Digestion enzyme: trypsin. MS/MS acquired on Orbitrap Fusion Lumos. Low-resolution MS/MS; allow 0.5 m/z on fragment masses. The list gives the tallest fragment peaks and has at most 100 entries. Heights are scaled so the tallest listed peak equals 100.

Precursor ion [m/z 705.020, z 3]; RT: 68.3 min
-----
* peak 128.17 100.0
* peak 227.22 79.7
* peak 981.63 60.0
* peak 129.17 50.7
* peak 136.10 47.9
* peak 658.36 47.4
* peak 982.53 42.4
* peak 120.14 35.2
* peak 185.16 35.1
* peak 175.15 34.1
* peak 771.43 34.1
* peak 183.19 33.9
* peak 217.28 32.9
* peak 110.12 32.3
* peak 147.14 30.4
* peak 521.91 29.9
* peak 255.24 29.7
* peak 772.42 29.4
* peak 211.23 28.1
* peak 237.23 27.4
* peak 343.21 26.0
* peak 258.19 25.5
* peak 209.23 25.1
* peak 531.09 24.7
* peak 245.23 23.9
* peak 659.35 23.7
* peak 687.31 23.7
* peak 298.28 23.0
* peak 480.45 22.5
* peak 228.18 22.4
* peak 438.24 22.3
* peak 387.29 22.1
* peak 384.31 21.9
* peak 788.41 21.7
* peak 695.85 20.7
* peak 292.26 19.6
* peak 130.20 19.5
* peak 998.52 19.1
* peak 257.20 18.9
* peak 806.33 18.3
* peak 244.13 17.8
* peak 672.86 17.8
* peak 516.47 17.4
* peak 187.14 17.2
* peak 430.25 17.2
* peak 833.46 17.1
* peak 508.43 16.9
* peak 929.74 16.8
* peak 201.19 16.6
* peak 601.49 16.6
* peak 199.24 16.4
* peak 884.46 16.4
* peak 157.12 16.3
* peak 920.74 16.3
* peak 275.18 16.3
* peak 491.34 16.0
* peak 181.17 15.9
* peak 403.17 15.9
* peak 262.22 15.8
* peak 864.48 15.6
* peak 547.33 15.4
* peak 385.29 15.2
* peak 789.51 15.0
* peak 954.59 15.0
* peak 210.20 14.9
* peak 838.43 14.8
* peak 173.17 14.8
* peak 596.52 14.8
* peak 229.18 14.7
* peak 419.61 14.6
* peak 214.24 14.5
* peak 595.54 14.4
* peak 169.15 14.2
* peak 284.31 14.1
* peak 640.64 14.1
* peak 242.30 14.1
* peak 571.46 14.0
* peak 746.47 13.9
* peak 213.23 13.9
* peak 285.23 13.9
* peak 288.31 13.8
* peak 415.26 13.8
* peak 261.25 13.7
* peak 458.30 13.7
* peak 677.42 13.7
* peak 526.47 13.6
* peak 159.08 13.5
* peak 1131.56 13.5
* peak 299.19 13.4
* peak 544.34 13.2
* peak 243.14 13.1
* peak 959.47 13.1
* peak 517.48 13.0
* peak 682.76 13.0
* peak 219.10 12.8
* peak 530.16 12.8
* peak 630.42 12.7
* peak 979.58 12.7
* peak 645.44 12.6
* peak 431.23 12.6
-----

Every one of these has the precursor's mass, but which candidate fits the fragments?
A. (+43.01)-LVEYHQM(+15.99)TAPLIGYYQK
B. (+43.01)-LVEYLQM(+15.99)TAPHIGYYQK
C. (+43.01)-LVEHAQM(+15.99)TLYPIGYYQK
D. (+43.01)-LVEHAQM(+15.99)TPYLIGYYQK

A, peptide (+43.01)-LVEYHQM(+15.99)TAPLIGYYQK. The matched b and y ions number 18 for A, 12 for B, 14 for C and 14 for D.

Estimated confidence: fairly confident, 90%
Fragment matches: 110.12 = imm H; 136.10 = imm Y; 147.14 = y1; 157.12 = b1; 257.20 = y2-H2O; 275.18 = y2; 343.21 = b5 2+; 438.24 = y3; 491.34 = y8 2+; 601.49 = y4; 658.36 = y5; 659.35 = y5 M+1; 771.43 = y6; 838.43 = b14 2+; 884.46 = y7; 929.74 = y15 2+; 981.63 = y8; 982.53 = y8 M+1